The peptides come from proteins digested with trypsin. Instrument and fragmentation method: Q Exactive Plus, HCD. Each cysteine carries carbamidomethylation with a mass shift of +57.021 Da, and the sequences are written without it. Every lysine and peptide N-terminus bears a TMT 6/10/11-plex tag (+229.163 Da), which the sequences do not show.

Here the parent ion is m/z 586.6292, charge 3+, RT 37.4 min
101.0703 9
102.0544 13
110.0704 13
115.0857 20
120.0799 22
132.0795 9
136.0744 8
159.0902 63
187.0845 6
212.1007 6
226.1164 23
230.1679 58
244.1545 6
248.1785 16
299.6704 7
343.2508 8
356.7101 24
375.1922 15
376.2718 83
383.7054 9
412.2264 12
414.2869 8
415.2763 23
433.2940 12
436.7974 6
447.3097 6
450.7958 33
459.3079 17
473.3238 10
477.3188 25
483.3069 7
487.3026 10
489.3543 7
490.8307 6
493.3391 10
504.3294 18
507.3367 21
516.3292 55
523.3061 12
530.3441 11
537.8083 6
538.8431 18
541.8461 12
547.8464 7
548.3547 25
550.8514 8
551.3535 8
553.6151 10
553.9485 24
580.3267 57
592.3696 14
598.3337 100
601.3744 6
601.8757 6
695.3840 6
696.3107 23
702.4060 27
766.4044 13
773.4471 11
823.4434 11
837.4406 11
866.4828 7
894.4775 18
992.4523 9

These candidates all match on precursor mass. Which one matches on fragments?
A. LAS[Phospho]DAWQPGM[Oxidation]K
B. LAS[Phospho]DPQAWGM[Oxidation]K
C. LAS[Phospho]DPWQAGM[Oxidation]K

Choose B, LAS[Phospho]DPQAWGM[Oxidation]K.

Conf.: confident, 99%
Ions assigned: b_4-H3PO4 598.3337; y_1 376.2718; imm(W) 159.0902; intact tag 230.1679; y_3 580.3267; y_3-CH4SO 516.3292; y_4-CH4SO 702.4060; b_4 696.3107; b_7-H3PO4 894.4775; y_2-CH4SO 459.3079; y_4-NH3^2 375.1922; y_4 766.4044; y_2 523.3061; y_5-CH4SO 773.4471; b_6-H3PO4 823.4434; y_5 837.4406; imm(Q) 101.0703; b_7 992.4523; y_4^2 383.7054; b_1 343.2508; b_2 414.2869; b_3-H3PO4 483.3069; b_5-H3PO4 695.3840